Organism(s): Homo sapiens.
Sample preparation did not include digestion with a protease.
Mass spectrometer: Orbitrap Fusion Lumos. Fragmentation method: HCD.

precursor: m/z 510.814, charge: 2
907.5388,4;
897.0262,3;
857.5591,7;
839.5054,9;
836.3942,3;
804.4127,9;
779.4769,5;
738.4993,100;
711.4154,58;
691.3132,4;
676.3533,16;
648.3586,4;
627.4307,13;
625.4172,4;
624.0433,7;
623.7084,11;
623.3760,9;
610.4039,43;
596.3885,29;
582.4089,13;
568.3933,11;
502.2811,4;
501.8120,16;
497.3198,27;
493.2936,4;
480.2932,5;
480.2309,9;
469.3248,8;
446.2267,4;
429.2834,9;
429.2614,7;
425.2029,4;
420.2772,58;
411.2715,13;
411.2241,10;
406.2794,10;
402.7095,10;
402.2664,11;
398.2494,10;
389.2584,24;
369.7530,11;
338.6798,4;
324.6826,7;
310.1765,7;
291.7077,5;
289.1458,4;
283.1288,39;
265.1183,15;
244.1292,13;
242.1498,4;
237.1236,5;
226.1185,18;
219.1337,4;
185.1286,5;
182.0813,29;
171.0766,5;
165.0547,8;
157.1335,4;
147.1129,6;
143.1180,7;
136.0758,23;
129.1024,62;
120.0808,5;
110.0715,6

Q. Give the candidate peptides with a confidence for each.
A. LQRVIKTY (confidence 99%)

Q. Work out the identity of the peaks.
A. 182.0813 y1, 283.1288 y2, 411.2241 y3, 623.3760 y5, 779.4769 y6, 907.5388 y7, 242.1498 b2, 398.2494 b3, 497.3198 b4, 610.4039 b5, 738.4993 b6, 369.7530 b6++, 420.2772 b7++, 265.1183 y2-H2O, 480.2932 b4-NH3, 411.2715 b7-H2O++, 469.3248 a4, 582.4089 a5, 501.8120 p-H2O++, 136.0758 Y immonium

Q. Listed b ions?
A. b2, b3, b4, b5, b6 and b7.

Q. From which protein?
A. UDP-glucuronosyltransferase 1A1 (UGT1A1, P22309), residues 106 to 113.

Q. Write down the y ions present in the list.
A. y1, y2, y3, y5, y6 and y7.